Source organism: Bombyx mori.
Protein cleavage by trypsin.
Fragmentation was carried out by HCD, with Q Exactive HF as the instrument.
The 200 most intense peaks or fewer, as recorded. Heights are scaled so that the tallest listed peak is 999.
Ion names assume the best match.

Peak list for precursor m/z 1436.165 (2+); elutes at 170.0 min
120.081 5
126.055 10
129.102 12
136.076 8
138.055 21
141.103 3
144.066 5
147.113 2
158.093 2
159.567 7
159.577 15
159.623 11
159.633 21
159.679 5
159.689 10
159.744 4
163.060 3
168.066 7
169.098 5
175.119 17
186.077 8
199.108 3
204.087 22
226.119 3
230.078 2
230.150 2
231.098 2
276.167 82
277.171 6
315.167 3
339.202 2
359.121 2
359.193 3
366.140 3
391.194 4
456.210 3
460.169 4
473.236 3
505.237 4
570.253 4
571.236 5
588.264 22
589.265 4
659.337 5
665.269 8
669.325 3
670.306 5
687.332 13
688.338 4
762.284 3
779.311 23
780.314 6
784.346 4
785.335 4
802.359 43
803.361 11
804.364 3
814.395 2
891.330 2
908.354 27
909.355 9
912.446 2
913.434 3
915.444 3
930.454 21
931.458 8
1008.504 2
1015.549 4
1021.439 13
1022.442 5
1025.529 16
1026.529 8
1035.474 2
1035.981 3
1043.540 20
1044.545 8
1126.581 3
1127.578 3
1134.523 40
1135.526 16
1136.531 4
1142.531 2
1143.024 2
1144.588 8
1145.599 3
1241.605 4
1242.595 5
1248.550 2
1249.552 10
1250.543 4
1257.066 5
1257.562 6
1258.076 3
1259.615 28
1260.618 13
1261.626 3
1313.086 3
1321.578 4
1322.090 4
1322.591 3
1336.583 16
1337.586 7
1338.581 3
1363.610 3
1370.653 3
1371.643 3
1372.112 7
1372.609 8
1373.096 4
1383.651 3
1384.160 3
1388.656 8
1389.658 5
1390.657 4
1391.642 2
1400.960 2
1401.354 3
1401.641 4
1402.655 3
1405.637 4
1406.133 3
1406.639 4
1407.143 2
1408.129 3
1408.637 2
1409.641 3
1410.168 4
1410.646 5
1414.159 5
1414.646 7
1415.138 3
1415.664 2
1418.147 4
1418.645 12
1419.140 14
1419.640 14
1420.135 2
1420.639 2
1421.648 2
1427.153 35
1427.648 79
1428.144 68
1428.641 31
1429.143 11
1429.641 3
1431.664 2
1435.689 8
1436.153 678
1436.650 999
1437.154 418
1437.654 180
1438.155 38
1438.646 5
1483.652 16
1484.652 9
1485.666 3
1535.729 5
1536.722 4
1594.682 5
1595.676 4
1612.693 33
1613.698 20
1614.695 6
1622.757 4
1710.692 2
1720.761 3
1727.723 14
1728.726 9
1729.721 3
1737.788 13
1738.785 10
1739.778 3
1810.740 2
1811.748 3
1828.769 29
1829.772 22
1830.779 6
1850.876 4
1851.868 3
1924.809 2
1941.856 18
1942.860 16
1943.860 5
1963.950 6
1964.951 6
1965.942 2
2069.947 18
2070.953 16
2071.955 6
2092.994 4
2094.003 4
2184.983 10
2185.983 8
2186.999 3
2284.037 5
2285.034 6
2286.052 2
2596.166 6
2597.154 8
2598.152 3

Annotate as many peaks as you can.
175.12 -> y1, 276.17 -> y2, 391.19 -> y3, 505.24 -> y4, 665.27 -> y5, 779.31 -> y6, 908.35 -> y7, 1021.44 -> y8, 1134.52 -> y9, 1249.55 -> y10, 1336.58 -> y11, 1483.65 -> y12, 1612.69 -> y13, 1727.72 -> y14, 1828.77 -> y15, 1941.86 -> y16, 2069.95 -> y17, 1035.47 -> y17 2+, 2184.98 -> y18, 2284.04 -> y19, 1142.53 -> y19 2+, 1257.07 -> y21 2+, 1321.58 -> y22 2+, 1372.11 -> y23 2+, 230.15 -> b2, 359.19 -> b3, 473.24 -> b4, 588.26 -> b5, 687.33 -> b6, 802.36 -> b7, 930.45 -> b8, 1043.54 -> b9, 1144.59 -> b10, 1259.62 -> b11, 1388.66 -> b12, 1535.73 -> b13, 1622.76 -> b14, 1737.79 -> b15, 1850.88 -> b16, 1963.95 -> b17, 2092.99 -> b18, 158.09 -> y1-NH3, 762.28 -> y6-NH3, 891.33 -> y7-NH3, 1594.68 -> y13-H2O, 1710.69 -> y14-NH3, 1811.75 -> y15-NH3, 1248.55 -> y21-NH3 2+, 456.21 -> b4-NH3, 570.25 -> b5-H2O, 571.24 -> b5-NH3, 669.33 -> b6-H2O, 670.31 -> b6-NH3, 784.35 -> b7-H2O, 785.34 -> b7-NH3, 912.45 -> b8-H2O, 913.43 -> b8-NH3, 1025.53 -> b9-H2O, 1126.58 -> b10-H2O, 1241.61 -> b11-H2O, 1242.60 -> b11-NH3, 1370.65 -> b12-H2O, 1720.76 -> b15-NH3, 659.34 -> a6, 1015.55 -> a9, 1427.15 -> p-H2O 2+, 1427.65 -> p-NH3 2+, 1436.15 -> p 2+, 230.08 -> int. ND, 231.10 -> int. TE, 359.12 -> int. END, 460.17 -> int. TEND, 120.08 -> immonium F, 277.17 -> y2 isotope, 589.27 -> b5 isotope, 688.34 -> b6 isotope, 780.31 -> y6 isotope, 803.36 -> b7 isotope, 804.36 -> b7 2nd isotope, 909.36 -> y7 isotope, 931.46 -> b8 isotope, 1022.44 -> y8 isotope, 1026.53 -> b9-H2O isotope, 1035.98 -> y17 2+ isotope, 1044.55 -> b9 isotope, 1127.58 -> b10-H2O isotope, 1135.53 -> y9 isotope, 1136.53 -> y9 2nd isotope, 1143.02 -> y19 2+ isotope, 1145.60 -> b10 isotope, 1257.56 -> y21 2+ isotope, 1260.62 -> b11 isotope, 1261.63 -> b11 2nd isotope, 1322.09 -> y22 2+ isotope, 1322.59 -> y22 2+ 2nd isotope, 1337.59 -> y11 isotope, 1338.58 -> y11 2nd isotope, 1372.61 -> y23 2+ isotope, 1389.66 -> b12 isotope, 1390.66 -> b12 2nd isotope, 1428.14 -> p-NH3 2+ isotope, 1428.64 -> p-NH3 2+ 2nd isotope, 1429.14 -> p-NH3 2+ 3rd isotope, 1436.65 -> p 2+ isotope, 1437.15 -> p 2+ 2nd isotope, 1437.65 -> p 2+ 3rd isotope, 1484.65 -> y12 isotope, 1485.67 -> y12 2nd isotope, 1536.72 -> b13 isotope, 1595.68 -> y13-H2O isotope, 1613.70 -> y13 isotope, 1614.70 -> y13 2nd isotope, 1728.73 -> y14 isotope, 1729.72 -> y14 2nd isotope, 1738.79 -> b15 isotope, 1739.78 -> b15 2nd isotope, 1829.77 -> y15 isotope, 1830.78 -> y15 2nd isotope, 1851.87 -> b16 isotope, 1942.86 -> y16 isotope, 1943.86 -> y16 2nd isotope, 1964.95 -> b17 isotope, 1965.94 -> b17 2nd isotope, 2070.95 -> y17 isotope, 2071.96 -> y17 2nd isotope, 2094.00 -> b18 isotope, 2185.98 -> y18 isotope, 2187.00 -> y18 2nd isotope, 2285.03 -> y19 isotope, 2286.05 -> y19 2nd isotope

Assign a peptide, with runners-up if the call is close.
KTENDVDKLTDEFSDLIENC[Carbamidomethyl]NDTR, 99%

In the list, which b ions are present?
b2, b3, b4, b5, b6, b7, b8, b9, b10, b11, b12, b13, b14, b15, b16, b17 and b18.

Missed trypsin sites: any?
Number missed: 2, directly after K1 and K8.

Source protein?
Nesprin-1 (A0A8R2LZE5), residues 4015 to 4038; number of other genes with the same peptide: 8.